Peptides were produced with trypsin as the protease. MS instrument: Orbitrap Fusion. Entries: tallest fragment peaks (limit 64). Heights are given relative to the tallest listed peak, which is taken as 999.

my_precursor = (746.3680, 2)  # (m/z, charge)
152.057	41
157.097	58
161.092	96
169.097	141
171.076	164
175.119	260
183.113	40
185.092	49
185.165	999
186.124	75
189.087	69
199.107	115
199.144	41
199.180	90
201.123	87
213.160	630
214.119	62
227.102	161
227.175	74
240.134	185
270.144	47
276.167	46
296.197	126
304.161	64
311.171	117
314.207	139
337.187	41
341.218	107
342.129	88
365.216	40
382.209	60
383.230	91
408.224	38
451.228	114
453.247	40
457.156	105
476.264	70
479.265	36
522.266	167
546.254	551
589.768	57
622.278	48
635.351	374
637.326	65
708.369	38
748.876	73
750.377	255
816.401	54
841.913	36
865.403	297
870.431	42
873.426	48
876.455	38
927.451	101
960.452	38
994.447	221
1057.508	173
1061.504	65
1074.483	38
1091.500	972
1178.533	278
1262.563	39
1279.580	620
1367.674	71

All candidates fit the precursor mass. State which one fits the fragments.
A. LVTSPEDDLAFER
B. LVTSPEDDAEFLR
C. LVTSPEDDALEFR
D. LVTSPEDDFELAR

A
b and y ions with a match: 15 for A, 12 for B, 13 for C and 12 for D.

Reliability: near certain, 99%
Fragment ions: 175.119 = y1, 304.161 = y2, 451.228 = y3, 522.266 = y4, 635.351 = y5, 750.377 = y6, 865.403 = y7, 994.447 = y8, 1091.500 = y9, 546.254 = y9 2+, 1178.533 = y10, 589.768 = y10 2+, 1279.580 = y11, 213.160 = b2, 314.207 = b3, 1262.563 = y11-NH3, 296.197 = b3-H2O, 383.230 = b4-H2O, 185.165 = a2, 157.097 = internal-SP-CO, 161.092 = internal-TS-CO, 171.076 = internal-TS-H2O, 183.113 = internal-VT-H2O, 185.092 = internal-SP, 189.087 = internal-TS, 199.107 = internal-PE-CO, 201.123 = internal-VT, 227.102 = internal-PE, 342.129 = internal-PED, 457.156 = internal-PEDD